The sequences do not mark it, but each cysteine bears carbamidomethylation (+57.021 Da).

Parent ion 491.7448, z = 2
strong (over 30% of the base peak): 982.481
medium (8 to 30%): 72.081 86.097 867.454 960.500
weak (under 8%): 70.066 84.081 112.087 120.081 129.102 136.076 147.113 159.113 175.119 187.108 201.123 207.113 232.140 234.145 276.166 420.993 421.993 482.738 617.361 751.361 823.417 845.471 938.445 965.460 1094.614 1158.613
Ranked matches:
* DVEELVTR with a sodium ion in place of a proton (+21.982 Da); the site is not settled (fairly high)
From protein: Archaeal A1A0-type ATP synthase, subunit C (atpC, A0A060HTY0); Protein's organism: Nitrososphaera viennensis
Identified fragments: 175.119 y1 | 276.166 y2 | 617.361 y5 | 867.454 y7 | 751.361 y6-NH3 | 187.108 a2 | 482.738 parent-H2O 2+ | 982.481 parent | 72.081 V immonium | 86.097 L/I immonium | 112.087 R-NH3 immonium

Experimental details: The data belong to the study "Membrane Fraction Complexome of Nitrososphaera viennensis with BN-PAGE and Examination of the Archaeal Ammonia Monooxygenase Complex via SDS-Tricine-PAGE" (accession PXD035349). This one is from Nitrososphaera viennensis EN76. Sample conditions: strain: EN76; material: membrane fraction; medium: freshwater medium with ammonium chloride and pyruvate; setting: continuous bioreactor culture; extract: n-dodecyl-beta-D-maltoside solubilised membrane proteins, gel bands. The protein sample was treated with trypsin for digestion. The data come from Q Exactive HF. Peaks come from MaxQuant's processed lists, in which most multiply charged fragments are given as 1+.